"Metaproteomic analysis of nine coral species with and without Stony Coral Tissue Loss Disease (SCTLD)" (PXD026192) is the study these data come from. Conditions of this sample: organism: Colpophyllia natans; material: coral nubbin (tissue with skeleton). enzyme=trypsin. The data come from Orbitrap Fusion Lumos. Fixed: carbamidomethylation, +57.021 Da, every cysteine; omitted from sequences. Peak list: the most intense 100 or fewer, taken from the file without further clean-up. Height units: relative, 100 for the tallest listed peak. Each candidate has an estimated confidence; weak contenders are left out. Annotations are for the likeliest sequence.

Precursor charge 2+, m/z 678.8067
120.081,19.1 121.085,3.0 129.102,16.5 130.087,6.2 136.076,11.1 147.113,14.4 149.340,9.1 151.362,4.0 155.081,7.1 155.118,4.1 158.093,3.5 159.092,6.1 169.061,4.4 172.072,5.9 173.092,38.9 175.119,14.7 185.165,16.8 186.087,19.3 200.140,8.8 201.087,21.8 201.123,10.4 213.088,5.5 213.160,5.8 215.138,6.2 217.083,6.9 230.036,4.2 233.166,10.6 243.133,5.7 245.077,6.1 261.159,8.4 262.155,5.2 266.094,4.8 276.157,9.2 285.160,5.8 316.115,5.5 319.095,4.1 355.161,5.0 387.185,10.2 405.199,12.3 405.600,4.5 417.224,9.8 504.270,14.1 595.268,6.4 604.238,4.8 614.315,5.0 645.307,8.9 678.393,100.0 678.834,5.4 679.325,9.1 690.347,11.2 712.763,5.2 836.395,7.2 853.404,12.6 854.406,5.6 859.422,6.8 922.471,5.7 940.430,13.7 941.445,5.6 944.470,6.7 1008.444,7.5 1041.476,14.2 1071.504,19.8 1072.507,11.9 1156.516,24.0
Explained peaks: 129.102 (y1-18), 130.087 (y1-17), 136.076 (imm. Y), 147.113 (y1), 159.092 (imm. W), 173.092 (a2), 201.087 (b2), 217.083 (int DT), 245.077 (int ED), 276.157 (y2), 316.115 (b3), 387.185 (y3-18), 405.199 (y3), 504.270 (y4), 690.347 (y5), 853.404 (y6), 854.406 (y6 13C), 940.430 (y7), 1041.476 (y8), 1156.516 (y9)
Likeliest peptide: AEDTSYWVEEK
Reliability: secure
Also possible: none
Mods: none
Chemical formula: C60H85N13O23
Calculated mass: 1355.5881 Da
Cleavages seen: 9 of 10
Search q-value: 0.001
Neutral mass: 1355.599 Da
Residues the ladder does not order: A1-E2